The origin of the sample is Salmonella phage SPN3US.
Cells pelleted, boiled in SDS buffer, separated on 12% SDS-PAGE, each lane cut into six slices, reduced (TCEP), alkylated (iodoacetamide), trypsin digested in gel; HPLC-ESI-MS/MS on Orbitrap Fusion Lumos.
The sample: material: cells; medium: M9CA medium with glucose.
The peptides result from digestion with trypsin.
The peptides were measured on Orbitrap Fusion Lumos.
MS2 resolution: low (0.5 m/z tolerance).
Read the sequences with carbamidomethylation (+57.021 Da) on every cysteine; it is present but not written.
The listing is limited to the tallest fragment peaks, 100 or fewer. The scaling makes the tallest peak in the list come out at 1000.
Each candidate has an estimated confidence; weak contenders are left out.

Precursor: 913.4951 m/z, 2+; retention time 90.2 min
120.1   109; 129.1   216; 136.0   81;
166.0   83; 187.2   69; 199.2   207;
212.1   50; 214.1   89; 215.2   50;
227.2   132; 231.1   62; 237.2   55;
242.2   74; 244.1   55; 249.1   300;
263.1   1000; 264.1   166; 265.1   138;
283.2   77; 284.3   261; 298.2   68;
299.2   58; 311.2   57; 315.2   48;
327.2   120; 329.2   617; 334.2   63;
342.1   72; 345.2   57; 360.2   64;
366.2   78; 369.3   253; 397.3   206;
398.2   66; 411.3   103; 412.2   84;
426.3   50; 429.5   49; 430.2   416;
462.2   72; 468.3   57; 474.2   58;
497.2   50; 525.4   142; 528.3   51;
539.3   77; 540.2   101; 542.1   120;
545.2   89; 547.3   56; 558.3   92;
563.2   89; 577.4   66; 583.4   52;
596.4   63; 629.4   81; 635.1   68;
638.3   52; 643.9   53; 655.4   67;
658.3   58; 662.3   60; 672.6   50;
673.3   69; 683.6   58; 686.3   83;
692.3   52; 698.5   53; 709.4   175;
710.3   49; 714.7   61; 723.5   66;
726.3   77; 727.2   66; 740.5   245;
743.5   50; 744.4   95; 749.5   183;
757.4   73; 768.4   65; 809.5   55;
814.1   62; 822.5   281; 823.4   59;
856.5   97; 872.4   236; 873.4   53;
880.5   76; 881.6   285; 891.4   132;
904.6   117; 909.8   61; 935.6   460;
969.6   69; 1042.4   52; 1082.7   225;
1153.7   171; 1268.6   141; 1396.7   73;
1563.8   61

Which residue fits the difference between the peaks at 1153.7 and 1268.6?
For a gap of 114.9, the match is aspartate (D), with residue mass 115.0.

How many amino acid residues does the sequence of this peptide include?
Number of residues: 16.

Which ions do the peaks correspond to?
329.2 is y2 +M[Oxidation]Y | 430.2 is y3 +T | 558.3 is y4 +Q | 673.3 is y5 +D | 744.4 is y6 +A | 891.4 is y7 +F | 227.2 is b2 +IL | 284.3 is b3 +G | 397.3 is b4 +L | 525.4 is b5 +K | 723.5 is b7 +PT | 822.5 is b8 +V | 935.6 is b9 +I | 1082.7 is b10 +F | 542.1 is b10^2 | 1153.7 is b11 +A | 1268.6 is b12 +D | 1396.7 is b13 +Q | 749.5 is b14^2 +T | 540.2 is y4-H2O | 726.3 is y6-H2O | 199.2 is a2 | 369.3 is a4 | 904.6 is p-H2O^2 | 120.1 is F immonium | 136.0 is Y immonium | 398.2 is b4+i | 823.4 is b8+i

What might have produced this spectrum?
{"ILGLKPTVIFADQTM[Oxidation]Y": "99%"}

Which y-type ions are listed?
y2, y3, y4, y5, y6 and y7.